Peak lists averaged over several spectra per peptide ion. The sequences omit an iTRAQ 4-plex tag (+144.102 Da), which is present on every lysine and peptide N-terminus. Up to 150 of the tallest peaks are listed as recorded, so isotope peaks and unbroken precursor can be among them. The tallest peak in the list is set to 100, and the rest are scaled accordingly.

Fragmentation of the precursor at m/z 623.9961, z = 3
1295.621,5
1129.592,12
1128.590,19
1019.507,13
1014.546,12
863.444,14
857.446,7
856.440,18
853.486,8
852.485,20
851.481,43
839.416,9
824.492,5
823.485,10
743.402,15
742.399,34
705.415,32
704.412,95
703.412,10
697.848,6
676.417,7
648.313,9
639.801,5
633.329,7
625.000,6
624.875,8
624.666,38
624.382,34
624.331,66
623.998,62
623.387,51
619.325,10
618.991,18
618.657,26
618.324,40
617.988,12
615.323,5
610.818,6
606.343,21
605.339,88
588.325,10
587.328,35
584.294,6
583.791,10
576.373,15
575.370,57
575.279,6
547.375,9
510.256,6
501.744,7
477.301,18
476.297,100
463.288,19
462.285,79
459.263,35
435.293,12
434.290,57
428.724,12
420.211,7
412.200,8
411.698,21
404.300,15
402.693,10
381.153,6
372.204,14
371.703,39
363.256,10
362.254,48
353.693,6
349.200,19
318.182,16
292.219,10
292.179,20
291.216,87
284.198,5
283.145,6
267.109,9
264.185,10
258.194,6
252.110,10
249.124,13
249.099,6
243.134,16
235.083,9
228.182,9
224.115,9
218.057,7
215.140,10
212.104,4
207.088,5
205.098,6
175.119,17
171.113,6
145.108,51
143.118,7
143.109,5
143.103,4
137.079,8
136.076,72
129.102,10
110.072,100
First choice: FGIIEFYNHENAK
Probability: 99%
Mods: only the fixed ones; Chemical formula: C82[13C]6H128N20[15N]2O23; Calculated monoisotopic mass: 1868.9665 Da; Backbone bonds with an ion: 12 of 12; Stretches of unproven order: none
Fragment matches: 110.07 = Imm-H | 136.08 = Imm-Y | 137.08 = Imm-Y M+1 | 143.12 = internal-GI-CO | 145.11 = cleaved tag | 171.11 = internal-GI | 215.14 = internal-IE-CO | 224.12 = internal-NH-CO | 243.13 = internal-IE | 249.10 = internal-HE-H2O | 252.11 = internal-NH | 264.19 = a1 | 267.11 = internal-HE | 284.20 = internal-GII | 291.22 = y1 | 292.18 = b1 | 292.22 = y1 M+1 | 349.20 = b2 | 362.25 = y2 | 363.26 = y2 M+1 | 371.70 = y5++ | 372.20 = y5++ M+1 | 381.15 = internal-NHE | 420.21 = y6-NH3++ | 428.72 = y6++ | 434.29 = a3 | 435.29 = a3 M+1 | 462.29 = b3 | 463.29 = b3 M+1 | 476.30 = y3 | 477.30 = y3 M+1 | 501.74 = y7-NH3++ | 510.26 = y7++ | 547.38 = a4 | 575.28 = y8-NH3++ | 575.37 = b4 | 576.37 = b4 M+1 | 583.79 = y8++ | 584.29 = y8++ M+1 | 587.33 = y4-H2O | 588.33 = y4-H2O M+1 | 605.34 = y4 | 606.34 = y4 M+1 | 618.32 = prec-NH3+++ | 618.66 = prec-NH3+++ M+1 | 618.99 = prec-NH3+++ M+2 | 619.33 = prec-NH3+++ M+3 | 624.00 = prec+++ | 624.33 = prec+++ M+1 | 624.67 = prec+++ M+2 | 625.00 = prec+++ M+3 | 633.33 = b9++ | 639.80 = y9-NH3++ | 648.31 = y9++ | 676.42 = a5 | 697.85 = b10++ | 704.41 = b5 | 705.42 = b5 M+1 | 742.40 = y5 | 743.40 = y5 M+1 | 823.49 = a6 | 824.49 = a6 M+1 | 839.42 = y6-NH3 | 851.48 = b6 | 852.49 = b6 M+1 | 853.49 = b6 M+2 | 856.44 = y6 | 857.45 = y6 M+1 | 1014.55 = b7 | 1019.51 = y7 | 1128.59 = b8 | 1129.59 = b8 M+1 | 1295.62 = y9

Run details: Source species: Plasmodium falciparum. Peptides were fragmented with HCD.